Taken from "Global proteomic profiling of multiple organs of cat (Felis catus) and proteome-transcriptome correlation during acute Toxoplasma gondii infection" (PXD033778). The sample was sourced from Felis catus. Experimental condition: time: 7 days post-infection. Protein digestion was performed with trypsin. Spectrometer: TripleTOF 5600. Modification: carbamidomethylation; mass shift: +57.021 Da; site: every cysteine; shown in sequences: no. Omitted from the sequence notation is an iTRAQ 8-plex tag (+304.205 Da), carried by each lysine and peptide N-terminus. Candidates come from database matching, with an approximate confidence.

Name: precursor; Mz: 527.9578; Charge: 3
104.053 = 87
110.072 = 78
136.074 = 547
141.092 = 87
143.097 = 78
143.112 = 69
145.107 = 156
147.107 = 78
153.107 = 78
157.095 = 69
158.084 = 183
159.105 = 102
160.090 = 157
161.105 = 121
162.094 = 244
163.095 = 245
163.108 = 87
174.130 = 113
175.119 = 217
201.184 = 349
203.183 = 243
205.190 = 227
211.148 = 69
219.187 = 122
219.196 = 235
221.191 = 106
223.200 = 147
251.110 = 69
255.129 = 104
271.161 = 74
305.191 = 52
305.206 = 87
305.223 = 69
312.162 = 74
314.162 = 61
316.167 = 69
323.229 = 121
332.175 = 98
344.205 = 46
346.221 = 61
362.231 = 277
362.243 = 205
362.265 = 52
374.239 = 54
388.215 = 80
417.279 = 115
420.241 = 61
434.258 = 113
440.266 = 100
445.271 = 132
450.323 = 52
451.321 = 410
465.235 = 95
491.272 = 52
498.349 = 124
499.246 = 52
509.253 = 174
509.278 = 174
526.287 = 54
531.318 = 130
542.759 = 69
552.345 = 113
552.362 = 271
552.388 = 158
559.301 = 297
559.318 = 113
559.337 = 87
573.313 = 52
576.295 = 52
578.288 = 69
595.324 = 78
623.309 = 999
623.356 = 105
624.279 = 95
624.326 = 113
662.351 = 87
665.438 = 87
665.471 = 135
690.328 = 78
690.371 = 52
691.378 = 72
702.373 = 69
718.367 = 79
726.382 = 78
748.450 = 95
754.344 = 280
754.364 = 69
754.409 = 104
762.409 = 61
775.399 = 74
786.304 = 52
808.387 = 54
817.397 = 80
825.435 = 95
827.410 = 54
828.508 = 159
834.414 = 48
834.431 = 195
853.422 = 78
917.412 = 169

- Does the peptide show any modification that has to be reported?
  Yes, the peptide is modified: oxidation on M2.

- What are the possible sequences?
  GM(+15.99)NMYLTK (confidence 99%)

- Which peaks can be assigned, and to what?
  y1 = 451.321, y2 = 552.362, y3 = 665.438, y4 = 828.508, b1 = 362.231, b3 = 623.309, b4 = 754.344, b5 = 917.412, b2-CH4SO = 445.271, a3 = 595.324, Imm-M = 104.053, Imm-Y = 136.074

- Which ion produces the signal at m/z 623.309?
  The ion b3 accounts for m/z 623.309: the first 3 residues (GMN), charge 1+.